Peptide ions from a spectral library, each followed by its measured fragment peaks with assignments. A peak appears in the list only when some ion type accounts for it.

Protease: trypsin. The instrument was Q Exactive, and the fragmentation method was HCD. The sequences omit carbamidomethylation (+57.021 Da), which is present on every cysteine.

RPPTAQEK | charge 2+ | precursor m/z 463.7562
[70.0660,20] = P immonium
[84.0451,17] = E-H2O immonium
[84.0813,54] = K-NH3 immonium
[101.0715,30] = Q immonium
[101.1080,9] = K immonium
[102.0556,37] = E immonium
[112.0875,9] = R-NH3 immonium
[129.1023,100] = y1-H2O
[130.0862,41] = y1-NH3
[147.1127,88] = y1
[254.1616,7] = b2
[258.1444,32] = y2-H2O
[276.1568,19] = y2
[326.1815,11] = b6 2+
[385.7078,9] = y7 2+
[386.2046,10] = y3-H2O
[452.2623,8] = b4
[455.2460,74] = precursor-NH3 2+
[523.2994,33] = b5
[623.3661,6] = a6
[651.3561,63] = b6
[673.3556,9] = y6
[752.4028,8] = y7-H2O
[770.4068,20] = y7
[780.3998,39] = b7
Confidence in the match: confident

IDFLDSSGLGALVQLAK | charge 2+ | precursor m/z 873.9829
[120.0808,71] = F immonium
[129.1020,5] = y1-H2O
[130.0861,4] = y1-NH3
[147.1125,9] = y1
[201.1227,8] = a2
[218.1495,17] = y2
[229.1177,36] = b2
[233.1643,15] = internal FL-CO
[235.1068,7] = internal DF-CO
[242.1494,3] = internal QL
[261.1596,10] = internal FL
[263.1020,13] = internal DF
[316.1491,5] = internal LDS
[331.2330,17] = y3
[341.2188,6] = internal LVQ
[348.1908,5] = a3
[358.1751,4] = b3-H2O
[376.1858,100] = b3
[441.2806,4] = y4-H2O
[442.2655,9] = y4-NH3
[459.2915,33] = y4
[461.2746,10] = a4
[463.2171,5] = internal FLDS
[489.2702,9] = b4
[491.2128,14] = internal DFLD
[558.3627,20] = y5
[604.2961,13] = b5
[671.4438,19] = y6
[673.3199,4] = b6-H2O
[691.3282,4] = b6
[742.4806,15] = y7
[760.3534,3] = b7-H2O
[799.5007,78] = y8
[817.3676,6] = b8-H2O
[835.3834,10] = b8
[912.5854,19] = y9
[948.4728,4] = b9
[969.6064,53] = y10
[1056.6383,40] = y11
[1076.5236,5] = b11
[1125.6609,3] = y12-H2O
[1143.6699,52] = y12
[1189.6050,3] = b12
[1240.6796,6] = y13-H2O
[1258.6971,75] = y13
[1371.7809,18] = y14
[1518.8625,3] = y15
Confidence in the match: confident

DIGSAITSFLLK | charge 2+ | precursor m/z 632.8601
[88.0399,2] = a1
[120.0810,8] = F immonium
[129.1021,2] = y1-H2O
[145.0606,2] = internal GS
[147.1124,5] = y1
[171.1122,2] = internal IG
[201.1230,100] = a2
[215.1388,3] = internal IT
[229.1179,24] = b2
[260.1965,3] = y2
[286.1385,9] = b3
[355.1609,4] = b4-H2O
[373.1691,3] = b4
[373.2811,4] = y3
[416.2142,2] = a5
[426.1974,6] = b5-H2O
[444.2065,4] = b5
[449.2392,2] = internal ITSF
[509.8000,5] = y10-H2O 2+
[520.3468,3] = y4
[607.3802,6] = y5
[708.4272,21] = y6
[821.5104,17] = y7
[892.5486,13] = y8
[979.5833,7] = y9
[1018.5933,3] = y10-H2O
[1019.5811,2] = y10-NH3
[1036.6014,41] = y10
Confidence in the match: confident

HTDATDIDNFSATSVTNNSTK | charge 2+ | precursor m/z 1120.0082
[239.1135,27] = b2
[248.1599,4] = y2
[335.1924,8] = y3
[354.1406,12] = b3
[425.1770,8] = b4
[449.2350,7] = y4
[508.2159,4] = b5-H2O
[526.2255,9] = b5
[563.2781,11] = y5
[623.2409,6] = b6-H2O
[641.2517,27] = b6
[647.2998,3] = y6-NH3
[664.3251,30] = y6
[726.3407,4] = a7
[736.3238,6] = b7-H2O
[754.3348,18] = b7
[763.3934,7] = y7
[850.4246,15] = y8
[869.3624,28] = b8
[951.4720,13] = y9
[983.4062,8] = b9
[1022.5094,12] = y10
[1092.5154,3] = y11-NH3
[1109.5416,21] = y11
[1111.0032,67] = precursor-H2O 2+
[1111.5020,100] = precursor-NH3 2+
[1130.4706,16] = b10
[1217.5046,8] = b11
[1256.6084,9] = y12
[1270.5298,4] = b12-H2O
[1288.5439,8] = b12
[1353.6205,4] = y13-NH3
[1370.6519,24] = y13
[1389.5886,7] = b13
[1476.6179,3] = b14
[1485.6796,21] = y14
[1557.6853,7] = b15-H2O
[1575.6914,10] = b15
[1598.7625,15] = y15
[1676.7478,4] = b16
[1713.7874,9] = y16
[1814.8505,6] = y17
[1885.8802,7] = y18
[1904.8337,3] = b18
[2000.9161,15] = y19
[2101.9531,4] = y20
Confidence in the match: confident

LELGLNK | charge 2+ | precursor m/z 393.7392
[84.0451,2] = E-H2O immonium
[84.0814,7] = K-NH3 immonium
[86.0970,100] = L/I immonium
[87.0559,2] = N immonium
[102.0553,3] = E immonium
[129.1023,18] = y1-H2O
[130.0864,3] = y1-NH3
[143.1178,25] = internal LG-CO
[147.1126,5] = y1
[171.1125,10] = internal LG
[200.1392,15] = internal LN-CO
[215.1389,26] = a2
[228.1339,4] = internal LN
[243.1331,14] = b2
[261.1556,7] = y2
[374.2401,2] = y3
[398.2388,2] = internal LGLN
[431.2599,8] = y4
[544.3441,19] = y5
[655.3804,2] = y6-H2O
[673.3871,5] = y6
Confidence in the match: confident

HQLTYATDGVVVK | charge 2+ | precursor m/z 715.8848
[101.0713,12] = Q immonium
[110.0716,82] = H immonium
[129.1022,43] = y1-H2O
[130.0865,17] = y1-NH3
[136.0756,26] = Y immonium
[147.1128,39] = y1
[171.1488,28] = internal VV-CO
[187.1438,19] = internal LT-CO
[199.1439,16] = internal VV
[215.1384,14] = internal LT
[237.1225,11] = internal TY-CO
[242.1497,14] = internal QL
[246.1809,39] = y2
[248.1131,12] = b2-H2O
[249.0980,35] = b2-NH3
[265.1186,12] = internal TY
[266.1245,100] = b2
[345.2526,15] = y3
[361.1968,23] = b3-H2O
[379.2083,24] = b3
[480.2544,15] = b4
[494.2281,12] = b9 2+
[501.3389,30] = y5
[543.7661,11] = b10 2+
[638.3524,17] = y12-H2O 2+
[788.4548,18] = y8
[930.4258,12] = b8
[951.5127,22] = y9
[1052.5620,44] = y10
[1086.5195,30] = b10
[1165.6461,73] = y11
[1185.5944,24] = b11
[1293.7046,21] = y12
Confidence in the match: confident